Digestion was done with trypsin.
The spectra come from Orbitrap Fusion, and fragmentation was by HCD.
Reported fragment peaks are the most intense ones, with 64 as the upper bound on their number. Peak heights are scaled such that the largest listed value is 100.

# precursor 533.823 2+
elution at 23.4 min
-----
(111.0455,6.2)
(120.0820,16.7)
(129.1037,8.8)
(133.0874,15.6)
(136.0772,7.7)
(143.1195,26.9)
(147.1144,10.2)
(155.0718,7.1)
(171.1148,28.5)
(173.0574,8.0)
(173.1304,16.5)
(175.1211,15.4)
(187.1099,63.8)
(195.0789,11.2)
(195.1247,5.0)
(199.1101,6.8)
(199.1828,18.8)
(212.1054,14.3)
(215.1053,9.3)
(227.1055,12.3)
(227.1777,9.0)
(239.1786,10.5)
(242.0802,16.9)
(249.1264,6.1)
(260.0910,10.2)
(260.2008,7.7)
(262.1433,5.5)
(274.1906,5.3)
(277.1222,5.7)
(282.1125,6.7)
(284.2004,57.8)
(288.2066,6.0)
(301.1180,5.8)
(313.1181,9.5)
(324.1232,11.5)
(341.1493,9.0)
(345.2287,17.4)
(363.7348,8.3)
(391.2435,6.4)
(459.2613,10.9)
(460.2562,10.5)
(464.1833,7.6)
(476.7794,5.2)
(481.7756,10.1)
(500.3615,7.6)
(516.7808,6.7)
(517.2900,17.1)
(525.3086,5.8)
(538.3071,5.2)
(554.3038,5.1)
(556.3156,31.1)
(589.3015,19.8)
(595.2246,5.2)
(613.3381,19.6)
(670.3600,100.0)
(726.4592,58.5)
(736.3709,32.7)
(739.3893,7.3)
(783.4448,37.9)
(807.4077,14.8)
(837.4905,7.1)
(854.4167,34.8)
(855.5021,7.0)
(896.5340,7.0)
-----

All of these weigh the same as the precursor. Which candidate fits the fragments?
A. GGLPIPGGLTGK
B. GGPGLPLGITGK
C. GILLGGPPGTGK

C fits best.

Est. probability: 0.99
Assigned peaks:
ion	m/z
y1-18	129.1037
a2	143.1195
y1	147.1144
b2	171.1148
y2-17	187.1099
int. IL-28	199.1828
int. IL	227.1777
b3	284.2004
y5	459.2613
p-17^2+	525.3086
y6-18	538.3071
y6	556.3156
y7	613.3381
y8	670.3600
y9	783.4448
y10	896.5340
Probably mixed in: NPEPELLVR (2+, m/z 533.80): y1 175.1211, b2 212.1054, y2 274.1906, b3 341.1493, y4 500.3615, y6 726.4592, y7 855.5021